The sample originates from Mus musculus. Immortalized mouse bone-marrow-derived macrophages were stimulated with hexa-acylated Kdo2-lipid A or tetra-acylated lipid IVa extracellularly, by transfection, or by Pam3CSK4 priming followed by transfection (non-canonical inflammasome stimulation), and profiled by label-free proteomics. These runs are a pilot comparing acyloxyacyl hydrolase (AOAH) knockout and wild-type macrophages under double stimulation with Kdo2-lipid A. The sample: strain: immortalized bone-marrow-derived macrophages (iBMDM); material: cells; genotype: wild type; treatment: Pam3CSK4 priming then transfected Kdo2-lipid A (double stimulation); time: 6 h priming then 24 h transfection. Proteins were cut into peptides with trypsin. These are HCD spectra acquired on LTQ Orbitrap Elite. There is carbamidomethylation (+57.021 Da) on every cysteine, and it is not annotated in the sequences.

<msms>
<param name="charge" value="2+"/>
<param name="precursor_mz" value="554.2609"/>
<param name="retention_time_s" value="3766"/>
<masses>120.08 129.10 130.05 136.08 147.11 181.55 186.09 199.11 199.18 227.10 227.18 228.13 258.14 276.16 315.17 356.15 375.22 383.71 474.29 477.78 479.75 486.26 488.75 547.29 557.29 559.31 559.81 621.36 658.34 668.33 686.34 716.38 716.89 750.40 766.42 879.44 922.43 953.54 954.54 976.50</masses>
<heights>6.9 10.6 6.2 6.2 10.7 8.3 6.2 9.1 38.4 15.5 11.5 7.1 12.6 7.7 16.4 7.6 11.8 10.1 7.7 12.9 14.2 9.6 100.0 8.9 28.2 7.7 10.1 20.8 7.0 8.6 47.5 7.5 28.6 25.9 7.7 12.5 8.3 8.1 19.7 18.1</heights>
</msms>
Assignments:
147.11	y1
547.29	y4
922.43	y7
186.09	b2
129.10	y1-H2O
315.17	y5-NH3 2+
First choice: GQM[Oxidation]EVWDVK
ID confidence: 90%
Mods: oxidation on M3; Theoretical neutral mass: 1106.5066 Da; Explained intensity: 10%; Bonds covered: 3 of 8; Protein: Eukaryotic translation initiation factor 2A (Eif2a, Q8BJW6); Species: Mus musculus; Measured neutral mass: 1106.507 Da
Probably co-isolated: KVEEAEPEEFVVEK, 3+, precursor 554.61. Ions: y2 276.16, y3 375.22, y4 474.29, b4 486.26, b5 557.29, y5 621.36, b6 686.34, y6 750.40, y7 879.44, y8 976.50